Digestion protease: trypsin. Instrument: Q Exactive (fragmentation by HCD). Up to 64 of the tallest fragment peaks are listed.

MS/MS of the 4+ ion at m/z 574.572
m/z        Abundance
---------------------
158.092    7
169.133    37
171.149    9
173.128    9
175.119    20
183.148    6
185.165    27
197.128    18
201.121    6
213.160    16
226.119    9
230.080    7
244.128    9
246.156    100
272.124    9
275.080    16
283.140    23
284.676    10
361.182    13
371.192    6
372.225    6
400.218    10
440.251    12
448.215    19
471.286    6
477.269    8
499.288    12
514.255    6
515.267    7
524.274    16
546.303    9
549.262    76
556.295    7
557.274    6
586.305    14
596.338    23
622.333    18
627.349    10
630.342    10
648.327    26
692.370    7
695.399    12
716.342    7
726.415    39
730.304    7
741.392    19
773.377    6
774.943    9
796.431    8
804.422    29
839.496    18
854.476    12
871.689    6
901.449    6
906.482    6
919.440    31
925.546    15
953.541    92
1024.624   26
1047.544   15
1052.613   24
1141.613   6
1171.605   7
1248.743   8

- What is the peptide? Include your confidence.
  VLIREDLNVPVKDGVVTSDAR - very high, 99%

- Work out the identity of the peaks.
  246.156 -> y(2) | 953.541 -> b(8) | 549.262 -> y(5) | 726.415 -> b(6) | 169.133 -> internal-VP-CO | 919.440 -> y(9) | 804.422 -> y(8) | 185.165 -> a(2) | 648.327 -> y(6) | 1052.613 -> b(9) | 596.338 -> internal-PVKDGV | 175.119 -> y(1) | 448.215 -> y(4) | 197.128 -> internal-VP | 839.496 -> b(7) | 622.333 -> y(12)^2+ | 524.274 -> y(10)^2+ | 213.160 -> b(2) | 1047.544 -> y(10) | 925.546 -> a(8) | 361.182 -> y(3) | 440.251 -> internal-PVKD | 400.218 -> internal-VKDG | 244.128 -> internal-KD | 272.124 -> internal-DGV | 774.943 -> b(14)^2+ | 1248.743 -> b(11) | 477.269 -> b(8)^2+ | 158.092 -> y(1)-NH3 | 515.267 -> y(10)-H2O^2+ | 901.449 -> y(9)-H2O | 371.192 -> internal-DGVV